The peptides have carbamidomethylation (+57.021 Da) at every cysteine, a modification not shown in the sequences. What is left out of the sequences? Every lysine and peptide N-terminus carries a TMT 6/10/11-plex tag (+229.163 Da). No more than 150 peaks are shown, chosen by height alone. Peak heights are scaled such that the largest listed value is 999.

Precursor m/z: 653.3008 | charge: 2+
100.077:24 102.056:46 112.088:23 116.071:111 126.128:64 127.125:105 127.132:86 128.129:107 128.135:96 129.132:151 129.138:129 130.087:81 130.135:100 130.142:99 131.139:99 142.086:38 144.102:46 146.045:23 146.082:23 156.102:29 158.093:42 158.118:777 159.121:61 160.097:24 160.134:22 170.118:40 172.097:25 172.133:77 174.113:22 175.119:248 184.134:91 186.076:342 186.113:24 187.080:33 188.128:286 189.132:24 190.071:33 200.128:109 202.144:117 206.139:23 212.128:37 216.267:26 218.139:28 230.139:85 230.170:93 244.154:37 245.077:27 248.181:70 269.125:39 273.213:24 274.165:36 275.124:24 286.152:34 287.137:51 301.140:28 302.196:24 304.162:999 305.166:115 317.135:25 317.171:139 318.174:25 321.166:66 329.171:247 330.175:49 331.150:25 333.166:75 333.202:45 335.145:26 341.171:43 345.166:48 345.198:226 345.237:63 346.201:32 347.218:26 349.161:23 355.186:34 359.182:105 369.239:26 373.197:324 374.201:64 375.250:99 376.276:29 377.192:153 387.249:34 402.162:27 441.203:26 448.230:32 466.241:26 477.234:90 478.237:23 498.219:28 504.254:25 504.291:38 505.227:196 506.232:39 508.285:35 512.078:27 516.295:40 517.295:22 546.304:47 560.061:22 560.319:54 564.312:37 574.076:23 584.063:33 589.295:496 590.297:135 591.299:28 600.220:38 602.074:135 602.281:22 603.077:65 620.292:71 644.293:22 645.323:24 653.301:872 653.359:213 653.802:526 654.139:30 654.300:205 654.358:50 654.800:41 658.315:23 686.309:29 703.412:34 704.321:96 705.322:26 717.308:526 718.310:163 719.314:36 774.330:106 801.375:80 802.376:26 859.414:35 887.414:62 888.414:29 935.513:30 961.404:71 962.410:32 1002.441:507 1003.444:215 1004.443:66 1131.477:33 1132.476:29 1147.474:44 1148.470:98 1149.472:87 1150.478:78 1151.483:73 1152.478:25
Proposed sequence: DCPN[+0.9840]GLDER
Confidence: 0.99
Alternatives: none close
Mods: deamidation on N4 | Formula: C49[13C]4H85N14[15N]O21S | Theoretical neutral mass: 1304.5870 Da | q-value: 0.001 | Source protein: Transmembrane protease serine 6 (Tmprss6, Q9DBI0) | Taxon: Mus musculus | Observed mass: 1304.587 Da
Explained peaks: 175.119: y1+; 304.162: y2+; 589.295: y5+; 704.321: y6+; 801.375: y7+; 961.404: y8+; 345.198: b1+; 505.227: b2+; 602.281: b3+; 717.308: b4+; 774.330: b5+; 887.414: b6+; 1002.441: b7+; 1131.477: b8+; 158.093: y1-NH3+; 286.152: y2-H2O+; 287.137: y2-NH3+; 402.162: y3-NH3+; 686.309: y6-H2O+; 477.234: a2+; 859.414: a6+; 644.293: parent-H2O++; 653.301: parent++; 245.077: int. DE; 498.219: int. PN[+0.9840]GLD; 102.056: immonium E; 112.088: immonium R-NH3; 230.170: whole tag; 126.128: reporter ion; 127.125: reporter ion; 127.132: reporter ion; 128.129: reporter ion; 128.135: reporter ion; 129.132: reporter ion; 129.138: reporter ion; 130.135: reporter ion; 130.142: reporter ion; 131.139: reporter ion; 305.166: y2+ 13C; 346.201: b1+ 13C; 478.237: a2+ 13C; 506.232: b2+ 13C; 590.297: y5+ 13C; 591.299: y5+ 13C2; 653.802: parent++ 13C; 654.300: parent++ 13C2; 654.800: parent++ 13C3; 705.322: y6+ 13C; 718.310: b4+ 13C; 719.314: b4+ 13C2; 802.376: y7+ 13C; 888.414: b6+ 13C; 962.410: y8+ 13C; 1003.444: b7+ 13C; 1004.443: b7+ 13C2; 1132.476: b8+ 13C

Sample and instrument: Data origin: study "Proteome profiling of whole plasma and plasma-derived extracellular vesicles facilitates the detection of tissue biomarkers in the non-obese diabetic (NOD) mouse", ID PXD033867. Source species: Mus musculus. Sample conditions: strain: NOD; fraction: HiRIEF fraction 01. The enzyme used for digestion was trypsin. Data were collected with HCD fragmentation on Q Exactive HF.